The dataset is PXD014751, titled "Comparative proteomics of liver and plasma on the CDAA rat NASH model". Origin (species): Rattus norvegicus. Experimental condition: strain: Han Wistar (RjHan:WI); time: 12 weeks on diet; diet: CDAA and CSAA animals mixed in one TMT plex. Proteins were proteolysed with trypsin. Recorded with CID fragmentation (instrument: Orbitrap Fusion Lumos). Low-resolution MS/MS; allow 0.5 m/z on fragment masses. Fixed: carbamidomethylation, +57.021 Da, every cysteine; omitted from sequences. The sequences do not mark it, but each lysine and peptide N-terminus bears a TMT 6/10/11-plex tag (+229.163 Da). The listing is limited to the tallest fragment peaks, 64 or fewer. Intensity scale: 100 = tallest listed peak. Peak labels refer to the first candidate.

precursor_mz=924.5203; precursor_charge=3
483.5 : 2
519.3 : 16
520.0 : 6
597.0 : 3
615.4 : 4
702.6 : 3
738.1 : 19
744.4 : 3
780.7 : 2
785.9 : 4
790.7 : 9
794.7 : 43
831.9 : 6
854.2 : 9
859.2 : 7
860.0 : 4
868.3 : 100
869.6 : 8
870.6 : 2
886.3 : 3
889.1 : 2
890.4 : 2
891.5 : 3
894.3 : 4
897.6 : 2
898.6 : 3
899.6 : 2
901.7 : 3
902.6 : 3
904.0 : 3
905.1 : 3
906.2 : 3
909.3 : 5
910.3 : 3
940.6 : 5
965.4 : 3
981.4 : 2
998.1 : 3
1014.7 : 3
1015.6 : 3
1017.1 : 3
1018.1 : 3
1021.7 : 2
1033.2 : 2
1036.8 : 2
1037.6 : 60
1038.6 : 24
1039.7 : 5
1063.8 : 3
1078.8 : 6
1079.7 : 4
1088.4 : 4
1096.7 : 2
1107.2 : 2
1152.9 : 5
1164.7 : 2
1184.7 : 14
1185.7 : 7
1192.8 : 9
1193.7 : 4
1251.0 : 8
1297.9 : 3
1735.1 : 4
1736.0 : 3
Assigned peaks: y5 (615.4), y6 +E (744.4), y8 +PV (940.6), y9 +P (1037.6), y9²⁺ (519.3), y10 +F (1184.7), y11 +L (1297.9), y14²⁺ +PNA (790.7), y16²⁺ +IN (904.0), y18²⁺ +ID (1018.1), b7²⁺ (483.5), b9 +IN (1192.8), b9²⁺ (597.0), b11²⁺ +PN (702.6), b12²⁺ +A (738.1), b13²⁺ +L (794.7), b14 +F (1735.1), b14²⁺ (868.3), b17²⁺ +PPV (1014.7), b19²⁺ +EF (1152.9), b21²⁺ +PV (1251.0), a9 (1164.7), y9+i (1038.6), y10+i (1185.7), b9+i (1193.7), b14+i (1736.0)
Proposed peptide: VHLTGIDINPNALFPPVEFPVPR
How sure: confident, 99%
Calculated monoisotopic mass: 2770.5373 Da; Precursor mass error: +0.6 ppm; Intensity explained: 73%; From protein: Fatty acid synthase (Fasn, P12785); Location: 803-825; Protein's organism: Rattus norvegicus; Precursor neutral mass: 2770.539 Da; Residues whose order the peaks leave open: V1-G5, I6-D7, I8-N9, P10-N11, P16-V17, P20-V21, P22-R23